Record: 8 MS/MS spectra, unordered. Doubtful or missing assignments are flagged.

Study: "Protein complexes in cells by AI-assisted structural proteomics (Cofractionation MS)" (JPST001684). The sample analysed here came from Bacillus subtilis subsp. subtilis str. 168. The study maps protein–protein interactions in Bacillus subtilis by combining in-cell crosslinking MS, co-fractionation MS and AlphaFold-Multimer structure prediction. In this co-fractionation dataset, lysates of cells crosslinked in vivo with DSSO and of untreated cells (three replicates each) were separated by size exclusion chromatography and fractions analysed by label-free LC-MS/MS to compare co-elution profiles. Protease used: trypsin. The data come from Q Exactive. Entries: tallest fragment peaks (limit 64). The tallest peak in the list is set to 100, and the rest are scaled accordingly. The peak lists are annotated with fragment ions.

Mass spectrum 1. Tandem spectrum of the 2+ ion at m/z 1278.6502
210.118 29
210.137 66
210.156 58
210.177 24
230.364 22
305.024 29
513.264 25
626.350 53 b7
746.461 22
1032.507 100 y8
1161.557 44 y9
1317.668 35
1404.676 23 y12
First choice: VLDGAVAVLDAQSGVEPQTETVW(+15.99)R
Confidence in the match: speculative
Not ruled out: VLDGAVAVLDAQSGVEP(+15.99)QTETVWR (speculative)
Too few site-determining ions to place the modification firmly.

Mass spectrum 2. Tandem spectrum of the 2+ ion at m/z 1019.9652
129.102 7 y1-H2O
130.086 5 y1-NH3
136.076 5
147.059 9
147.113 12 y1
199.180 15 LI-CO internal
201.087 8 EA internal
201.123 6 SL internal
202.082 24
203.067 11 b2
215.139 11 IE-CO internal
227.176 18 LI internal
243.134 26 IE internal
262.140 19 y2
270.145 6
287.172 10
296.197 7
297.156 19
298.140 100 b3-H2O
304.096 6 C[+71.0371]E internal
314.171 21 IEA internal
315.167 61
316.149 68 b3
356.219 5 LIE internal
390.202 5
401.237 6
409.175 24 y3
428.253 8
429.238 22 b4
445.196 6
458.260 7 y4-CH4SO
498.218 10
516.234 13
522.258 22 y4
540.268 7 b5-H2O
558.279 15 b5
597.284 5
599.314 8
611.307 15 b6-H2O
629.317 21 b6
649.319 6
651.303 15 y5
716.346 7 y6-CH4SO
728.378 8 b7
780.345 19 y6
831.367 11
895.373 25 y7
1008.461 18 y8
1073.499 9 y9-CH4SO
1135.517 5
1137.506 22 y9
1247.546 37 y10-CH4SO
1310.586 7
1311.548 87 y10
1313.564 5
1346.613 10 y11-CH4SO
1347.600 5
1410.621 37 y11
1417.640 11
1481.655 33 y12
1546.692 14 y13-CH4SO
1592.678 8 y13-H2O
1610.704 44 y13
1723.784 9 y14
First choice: N[+0.9840]SLIEAVC[+71.0371]ELDEELM[+15.9949]DK
Confidence in the match: good

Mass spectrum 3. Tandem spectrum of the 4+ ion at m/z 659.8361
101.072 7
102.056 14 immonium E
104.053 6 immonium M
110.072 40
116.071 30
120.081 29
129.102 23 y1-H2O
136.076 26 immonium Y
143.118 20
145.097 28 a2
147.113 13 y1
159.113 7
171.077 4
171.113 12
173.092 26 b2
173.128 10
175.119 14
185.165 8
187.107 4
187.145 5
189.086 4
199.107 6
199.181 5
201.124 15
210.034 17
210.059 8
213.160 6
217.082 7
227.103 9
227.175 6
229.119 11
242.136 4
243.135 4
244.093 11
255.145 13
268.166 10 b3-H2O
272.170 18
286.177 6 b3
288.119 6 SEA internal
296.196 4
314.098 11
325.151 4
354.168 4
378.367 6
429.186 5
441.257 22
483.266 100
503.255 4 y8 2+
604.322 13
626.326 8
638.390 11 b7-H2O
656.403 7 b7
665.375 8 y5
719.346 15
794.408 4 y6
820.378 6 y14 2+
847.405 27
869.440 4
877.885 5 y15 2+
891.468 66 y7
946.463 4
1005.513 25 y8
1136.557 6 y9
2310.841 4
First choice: TAISLLGLLDSEADTMNPEANYR(+14.02)K
Confidence in the match: speculative

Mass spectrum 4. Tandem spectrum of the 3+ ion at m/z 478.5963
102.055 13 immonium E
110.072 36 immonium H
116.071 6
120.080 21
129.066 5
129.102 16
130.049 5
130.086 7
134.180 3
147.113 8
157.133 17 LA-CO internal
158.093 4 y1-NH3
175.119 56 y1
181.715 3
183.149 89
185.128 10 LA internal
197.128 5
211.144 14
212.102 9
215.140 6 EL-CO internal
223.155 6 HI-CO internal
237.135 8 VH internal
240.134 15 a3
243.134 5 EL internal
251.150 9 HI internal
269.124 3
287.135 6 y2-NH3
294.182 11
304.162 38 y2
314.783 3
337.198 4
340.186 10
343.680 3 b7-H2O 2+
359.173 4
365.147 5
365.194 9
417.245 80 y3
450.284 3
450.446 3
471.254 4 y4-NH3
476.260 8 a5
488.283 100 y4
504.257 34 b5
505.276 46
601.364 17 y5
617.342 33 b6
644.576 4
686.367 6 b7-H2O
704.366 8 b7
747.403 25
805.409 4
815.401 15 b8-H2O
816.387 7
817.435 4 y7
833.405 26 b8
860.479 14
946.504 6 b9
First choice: D(-18.01)GLVHISELALER
Confidence in the match: fair

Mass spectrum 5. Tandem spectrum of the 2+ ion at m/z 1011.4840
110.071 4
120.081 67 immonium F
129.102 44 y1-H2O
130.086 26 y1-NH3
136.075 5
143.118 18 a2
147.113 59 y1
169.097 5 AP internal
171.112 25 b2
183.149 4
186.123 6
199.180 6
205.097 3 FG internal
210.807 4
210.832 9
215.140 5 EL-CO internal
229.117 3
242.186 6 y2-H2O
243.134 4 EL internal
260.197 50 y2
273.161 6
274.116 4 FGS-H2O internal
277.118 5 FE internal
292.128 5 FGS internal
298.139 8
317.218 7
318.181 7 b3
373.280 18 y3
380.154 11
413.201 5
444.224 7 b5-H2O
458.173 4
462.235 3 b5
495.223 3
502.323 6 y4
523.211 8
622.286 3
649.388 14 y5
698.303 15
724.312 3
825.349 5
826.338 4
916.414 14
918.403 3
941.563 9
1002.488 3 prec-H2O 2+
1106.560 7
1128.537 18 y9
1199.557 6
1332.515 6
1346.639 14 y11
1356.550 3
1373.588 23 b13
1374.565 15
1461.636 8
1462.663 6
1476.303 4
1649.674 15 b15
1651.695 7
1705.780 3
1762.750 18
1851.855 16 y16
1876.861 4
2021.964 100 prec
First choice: VAFGSVDFAPC(+71.04)ADFELLK + a sodium ion in place of a proton (+21.982 Da) (site open)
Confidence in the match: tentative

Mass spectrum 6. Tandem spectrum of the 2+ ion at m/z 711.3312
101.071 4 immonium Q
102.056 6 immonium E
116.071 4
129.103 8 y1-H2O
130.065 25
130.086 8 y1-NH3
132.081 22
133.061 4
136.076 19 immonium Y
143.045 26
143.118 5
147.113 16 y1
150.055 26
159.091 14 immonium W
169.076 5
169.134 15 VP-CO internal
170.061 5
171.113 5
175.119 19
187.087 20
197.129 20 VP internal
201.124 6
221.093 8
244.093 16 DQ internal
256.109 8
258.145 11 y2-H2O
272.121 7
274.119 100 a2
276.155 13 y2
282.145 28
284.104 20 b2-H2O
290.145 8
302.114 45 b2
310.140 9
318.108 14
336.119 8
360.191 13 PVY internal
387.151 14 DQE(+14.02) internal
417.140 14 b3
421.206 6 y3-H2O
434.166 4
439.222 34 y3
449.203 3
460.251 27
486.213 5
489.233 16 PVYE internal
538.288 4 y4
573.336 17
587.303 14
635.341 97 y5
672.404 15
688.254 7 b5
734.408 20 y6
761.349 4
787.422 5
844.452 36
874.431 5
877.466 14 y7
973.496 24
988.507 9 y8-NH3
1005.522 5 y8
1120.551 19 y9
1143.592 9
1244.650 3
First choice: DWDQE(+14.02)VPVYEK
Confidence in the match: good

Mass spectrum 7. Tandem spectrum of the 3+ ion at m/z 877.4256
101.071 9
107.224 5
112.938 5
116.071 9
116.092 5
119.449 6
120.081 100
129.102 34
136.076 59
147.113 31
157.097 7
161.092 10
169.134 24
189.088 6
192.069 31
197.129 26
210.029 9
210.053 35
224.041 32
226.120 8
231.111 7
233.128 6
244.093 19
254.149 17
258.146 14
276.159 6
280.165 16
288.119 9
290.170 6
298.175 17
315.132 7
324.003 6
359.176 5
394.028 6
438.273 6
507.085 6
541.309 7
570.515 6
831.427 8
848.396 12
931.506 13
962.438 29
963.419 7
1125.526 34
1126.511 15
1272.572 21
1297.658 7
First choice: not identified

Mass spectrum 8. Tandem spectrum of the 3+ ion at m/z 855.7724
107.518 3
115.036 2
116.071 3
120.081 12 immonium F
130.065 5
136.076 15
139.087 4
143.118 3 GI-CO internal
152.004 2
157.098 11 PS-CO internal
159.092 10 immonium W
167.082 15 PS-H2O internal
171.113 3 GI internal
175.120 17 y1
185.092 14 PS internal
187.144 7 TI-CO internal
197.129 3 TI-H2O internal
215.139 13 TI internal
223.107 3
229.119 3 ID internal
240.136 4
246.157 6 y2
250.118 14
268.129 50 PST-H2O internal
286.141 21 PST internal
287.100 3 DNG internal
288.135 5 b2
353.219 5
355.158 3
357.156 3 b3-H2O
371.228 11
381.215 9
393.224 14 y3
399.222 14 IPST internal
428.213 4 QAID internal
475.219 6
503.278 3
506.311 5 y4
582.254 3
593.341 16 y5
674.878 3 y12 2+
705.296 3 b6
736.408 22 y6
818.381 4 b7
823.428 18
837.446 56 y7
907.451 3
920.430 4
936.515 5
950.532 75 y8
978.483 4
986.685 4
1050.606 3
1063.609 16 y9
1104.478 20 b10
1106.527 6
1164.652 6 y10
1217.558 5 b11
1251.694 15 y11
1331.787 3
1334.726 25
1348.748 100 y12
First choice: WTSMQAIDNGIPSTIITE(+14.02)SLFAR
Confidence in the match: good